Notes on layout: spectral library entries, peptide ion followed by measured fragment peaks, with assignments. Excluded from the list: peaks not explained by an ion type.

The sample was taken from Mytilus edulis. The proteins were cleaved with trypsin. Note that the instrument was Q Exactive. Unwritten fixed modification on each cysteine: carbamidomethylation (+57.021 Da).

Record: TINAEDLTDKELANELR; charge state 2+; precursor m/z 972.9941
[175.118, 2666] "y1", [186.086, 3558] "int NA", [187.143, 10000] "a2",
[215.137, 3674] "b2", [288.201, 3734] "y2", [329.179, 4283] "b3",
[400.221, 1540] "b4", [430.156, 2846] "int NAED", [602.323, 3816] "y5",
[627.268, 1121] "b6-NH3", [715.401, 4342] "y6", [844.452, 4388] "y7",
[857.417, 1126] "y15-NH3++", [865.926, 3500] "y15++", [866.427, 5075] "y15++ iso1",
[964.485, 2330] "precursor-NH3++", [1087.567, 6257] "y9", [1188.613, 9061] "y10",
[1301.696, 5218] "y11", [1416.729, 5218] "y12", [1417.735, 6840] "y12 iso1",
[1545.768, 3150] "y13", [1546.763, 4769] "y13 iso1", [1616.807, 2586] "y14"
Probability: 0.99